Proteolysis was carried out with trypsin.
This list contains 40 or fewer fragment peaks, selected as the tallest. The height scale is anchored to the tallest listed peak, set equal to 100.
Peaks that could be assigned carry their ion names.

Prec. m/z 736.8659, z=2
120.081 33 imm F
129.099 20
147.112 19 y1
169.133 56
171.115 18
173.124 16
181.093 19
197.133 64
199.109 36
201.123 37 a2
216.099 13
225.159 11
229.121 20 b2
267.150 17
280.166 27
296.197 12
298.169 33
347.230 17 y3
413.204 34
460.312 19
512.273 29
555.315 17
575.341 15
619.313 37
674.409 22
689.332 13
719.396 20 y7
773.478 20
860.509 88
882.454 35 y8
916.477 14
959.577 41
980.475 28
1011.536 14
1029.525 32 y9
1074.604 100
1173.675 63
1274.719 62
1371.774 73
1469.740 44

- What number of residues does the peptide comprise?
  It contains 13 residues.

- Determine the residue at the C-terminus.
  Lysine, written K.

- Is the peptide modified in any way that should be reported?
  No.

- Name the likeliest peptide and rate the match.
  DLSQFYSAVDSIK [almost certain, 99%]

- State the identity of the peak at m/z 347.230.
  Peak m/z 347.230 -> y3: the last 3 residues (SIK), charge 1+.

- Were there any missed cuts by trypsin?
  No site was missed.

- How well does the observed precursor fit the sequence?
  From the calculated m/z, 736.8670, an error of -1.5 ppm follows.